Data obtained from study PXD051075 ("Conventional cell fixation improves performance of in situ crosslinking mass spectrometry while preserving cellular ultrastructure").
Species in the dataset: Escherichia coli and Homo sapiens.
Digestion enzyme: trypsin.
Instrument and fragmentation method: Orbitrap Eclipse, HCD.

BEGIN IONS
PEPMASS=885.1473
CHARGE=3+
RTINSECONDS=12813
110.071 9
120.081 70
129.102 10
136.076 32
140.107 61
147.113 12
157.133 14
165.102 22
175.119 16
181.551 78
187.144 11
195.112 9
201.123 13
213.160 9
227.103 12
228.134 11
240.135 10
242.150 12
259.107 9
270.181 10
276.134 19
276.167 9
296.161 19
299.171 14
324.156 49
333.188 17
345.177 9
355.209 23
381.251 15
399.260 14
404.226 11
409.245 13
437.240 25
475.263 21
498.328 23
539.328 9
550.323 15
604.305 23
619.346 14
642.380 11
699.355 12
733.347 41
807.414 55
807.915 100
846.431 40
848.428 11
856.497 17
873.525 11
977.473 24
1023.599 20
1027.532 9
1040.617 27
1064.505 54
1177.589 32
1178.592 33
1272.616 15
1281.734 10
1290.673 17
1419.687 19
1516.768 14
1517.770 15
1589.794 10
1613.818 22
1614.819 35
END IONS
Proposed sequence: ITK[Propionyl]VLNMK[Propionyl]PPEILSMIEEAAGTR
Probability correct: 90%
PTMs: propionylation on K3 and propionylation on K8 | Error: -1.1 ppm | Intensity explained: 56% | Cleavages seen: 17 of 22 | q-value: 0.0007 | Source protein: Structural maintenance of chromosomes protein 2 (SMC2, O95347) | Location: 150-172 | Organism: Homo sapiens
Fragment annotation: y15(2+) iso1 (807.915), y15(2+) (807.414), y10 (1064.505), int. PPE (324.156), y7 (733.347), y8 (846.431), y15 iso1 (1614.819), y11 iso1 (1178.592), y11 (1177.589), b8 (1040.617), int. PPEI (437.240), y9 (977.473), y6 (604.305), b4 (498.328), y15 (1613.818), y5 (475.263), b8-17 (1023.599), y12 (1290.673), y3 (333.188), b7 (856.497), y1 (175.119), y14 iso1 (1517.770), int. PPEIL (550.323), b3-18 (381.251), y14 (1516.768), b3 (399.260), a2 (187.144), y4 (404.226), y2 (276.167)